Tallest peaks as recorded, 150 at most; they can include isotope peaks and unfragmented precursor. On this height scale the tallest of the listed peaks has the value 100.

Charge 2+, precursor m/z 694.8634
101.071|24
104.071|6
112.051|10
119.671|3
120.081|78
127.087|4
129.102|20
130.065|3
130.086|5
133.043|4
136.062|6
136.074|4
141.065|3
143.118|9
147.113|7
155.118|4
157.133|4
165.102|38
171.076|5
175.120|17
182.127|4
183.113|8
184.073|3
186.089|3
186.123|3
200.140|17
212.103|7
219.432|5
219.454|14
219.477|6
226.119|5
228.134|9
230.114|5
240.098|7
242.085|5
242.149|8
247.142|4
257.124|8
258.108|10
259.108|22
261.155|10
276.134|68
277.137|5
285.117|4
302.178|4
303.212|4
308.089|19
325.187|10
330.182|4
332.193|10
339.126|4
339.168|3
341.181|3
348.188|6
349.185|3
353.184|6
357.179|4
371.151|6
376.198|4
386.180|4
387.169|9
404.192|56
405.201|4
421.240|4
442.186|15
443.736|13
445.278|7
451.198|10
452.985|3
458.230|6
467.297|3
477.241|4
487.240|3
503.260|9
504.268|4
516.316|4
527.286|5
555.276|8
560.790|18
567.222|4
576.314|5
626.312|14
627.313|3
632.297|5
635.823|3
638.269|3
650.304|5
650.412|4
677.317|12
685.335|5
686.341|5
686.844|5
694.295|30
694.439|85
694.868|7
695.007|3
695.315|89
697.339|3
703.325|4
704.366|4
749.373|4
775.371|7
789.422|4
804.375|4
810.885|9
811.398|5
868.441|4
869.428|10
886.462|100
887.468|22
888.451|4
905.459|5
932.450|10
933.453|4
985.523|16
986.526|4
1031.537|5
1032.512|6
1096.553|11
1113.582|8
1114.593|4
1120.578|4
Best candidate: FQQVPTD(+57.02)ALANK
Match confidence: 70%
Runners-up: none in contention
Measured neutral mass: 1387.712 Da
Annotated peaks: {"147.113": "y1", "261.155": "y2", "332.193": "y3", "445.278": "y4", "516.316": "y5", "886.462": "y8", "443.736": "y8^2", "985.523": "y9", "1113.582": "y10", "276.134": "b2", "404.192": "b3", "503.260": "b4", "129.102": "y1-H2O", "130.086": "y1-NH3", "868.441": "y8-H2O", "869.428": "y8-NH3", "1096.553": "y10-NH3", "259.108": "b2-NH3", "386.180": "b3-H2O", "387.169": "b3-NH3", "376.198": "a3", "186.089": "int(AN)", "200.140": "int(QV-CO)", "228.134": "int(QV)", "257.124": "int(QQ)", "325.187": "int(QVP)", "357.179": "int(D(+57.02)AL)", "555.276": "int(PTD(+57.02)AL)", "626.312": "int(PTD(+57.02)ALA)", "101.071": "imm Q", "120.081": "imm F", "277.137": "b2 isotope", "504.268": "b4 isotope", "627.313": "int(PTD(+57.02)ALA) isotope", "887.468": "y8 isotope", "986.526": "y9 isotope", "1114.593": "y10 isotope"}

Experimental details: Sample: Homo sapiens. Recorded for this sample: material: CD4+ T helper cells (TH0 culture); treatment: UV crosslinking; extract: oligo-dT RNA interactome capture eluate, RNase treated. The digesting enzyme was trypsin. The measurements used Q Exactive HF as the mass spectrometer and HCD for fragmentation.